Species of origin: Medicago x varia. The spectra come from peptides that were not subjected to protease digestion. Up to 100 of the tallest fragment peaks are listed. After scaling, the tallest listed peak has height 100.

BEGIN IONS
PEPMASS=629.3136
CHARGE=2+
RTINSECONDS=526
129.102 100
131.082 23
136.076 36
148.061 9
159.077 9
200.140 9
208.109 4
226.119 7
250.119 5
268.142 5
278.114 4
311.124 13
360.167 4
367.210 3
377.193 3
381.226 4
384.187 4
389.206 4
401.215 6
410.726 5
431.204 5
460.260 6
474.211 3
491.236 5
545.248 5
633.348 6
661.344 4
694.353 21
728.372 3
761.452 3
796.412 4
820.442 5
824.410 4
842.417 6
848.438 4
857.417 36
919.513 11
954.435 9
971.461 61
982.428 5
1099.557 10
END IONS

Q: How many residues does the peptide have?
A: Number of residues: 11.

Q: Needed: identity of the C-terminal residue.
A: The residue is glutamate (E).

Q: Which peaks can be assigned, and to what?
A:
- 131.082: a2
- 136.076: Imm-Y
- 148.061: y1
- 159.077: b2
- 200.140: AK internal
- 250.119: NY-CO internal
- 278.114: NY internal
- 311.124: y2
- 377.193: YGR internal
- 384.187: b4-NH3
- 389.206: b7++
- 401.215: b4
- 491.236: NYGR internal
- 694.353: y6
- 820.442: a8
- 848.438: b8
- 857.417: y7
- 954.435: y8-NH3
- 971.461: y8
- 1099.557: y9

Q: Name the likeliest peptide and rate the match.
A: SAKNYGRAVYE 0.99

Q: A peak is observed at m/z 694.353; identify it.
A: The ion at m/z 694.353 is y6, corresponding to the last 6 residues (GRAVYE), charge 1+.

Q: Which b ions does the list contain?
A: b2, b4, b7 and b8.

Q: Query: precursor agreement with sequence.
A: Against the calculated m/z of 629.3148, the error is -1.8 ppm.

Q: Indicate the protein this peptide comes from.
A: Ribulose bisphosphate carboxylase large chain (rbcL, P04991, Medicago sativa), residues 181 to 191 (shared; other genes: 10).